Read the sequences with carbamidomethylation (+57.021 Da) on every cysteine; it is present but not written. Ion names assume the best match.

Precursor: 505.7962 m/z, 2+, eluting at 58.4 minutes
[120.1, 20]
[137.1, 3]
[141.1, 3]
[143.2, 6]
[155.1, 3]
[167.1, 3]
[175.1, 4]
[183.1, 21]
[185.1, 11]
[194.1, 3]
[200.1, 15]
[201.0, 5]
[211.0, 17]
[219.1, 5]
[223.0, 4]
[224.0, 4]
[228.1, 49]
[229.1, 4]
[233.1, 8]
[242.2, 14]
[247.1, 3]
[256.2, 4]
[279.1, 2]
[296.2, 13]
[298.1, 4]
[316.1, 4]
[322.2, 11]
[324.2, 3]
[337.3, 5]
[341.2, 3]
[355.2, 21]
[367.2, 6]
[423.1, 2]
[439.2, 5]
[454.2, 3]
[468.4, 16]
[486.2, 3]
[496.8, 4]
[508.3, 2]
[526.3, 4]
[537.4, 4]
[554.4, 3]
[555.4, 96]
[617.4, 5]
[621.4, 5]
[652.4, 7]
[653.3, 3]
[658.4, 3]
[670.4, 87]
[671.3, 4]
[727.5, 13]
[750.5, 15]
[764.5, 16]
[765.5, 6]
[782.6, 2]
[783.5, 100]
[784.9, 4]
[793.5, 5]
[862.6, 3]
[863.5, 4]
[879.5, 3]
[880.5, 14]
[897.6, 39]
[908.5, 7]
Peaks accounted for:
y1: 185.1
a2: 200.1
b2-NH3: 211.0
b2: 228.1
y2: 242.2
b3-NH3: 324.2
y3-H2O: 337.3
b3: 341.2
y3: 355.2
b4-NH3: 439.2
y4: 468.4
precursor-H2O(2+): 496.8
b5-NH3: 526.3
y5-H2O: 537.4
y5: 555.4
y6-H2O: 652.4
y6: 670.4
y6 M+1: 671.3
y7: 783.5
y8-H2O: 879.5
y8-NH3: 880.5
y8: 897.6
Potential peptides:
1. LNLDSIIGR[Label:13C(6)15N(4)] 0.99
Modified residues: a heavy SILAC label on R9 | Formula: C37[13C]6H77N9[15N]4O14 | Theoretical neutral mass: 1009.5796 Da | Precursor error: -1.7 ppm | Bond coverage: 8 of 8 | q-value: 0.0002 | Measured neutral mass: 1009.578 Da | Residues whose order the peaks leave open: none

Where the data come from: The analysed material came from Homo sapiens. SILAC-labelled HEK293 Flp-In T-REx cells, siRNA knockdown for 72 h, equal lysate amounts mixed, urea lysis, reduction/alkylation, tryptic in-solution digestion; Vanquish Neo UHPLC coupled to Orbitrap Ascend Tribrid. Recorded for this sample: strain: HEK293 Flp-In T-REx; material: whole cell lysate; medium: SILAC DMEM high glucose with 10% dialyzed FBS; time: 72 h after siRNA transfection; silac mix: TRABD siRNA versus non-targeting siRNA. Protein digestion was performed with trypsin. Fragment spectra were generated by HCD and measured on Orbitrap Ascend. MS2 resolution: low (0.5 m/z tolerance).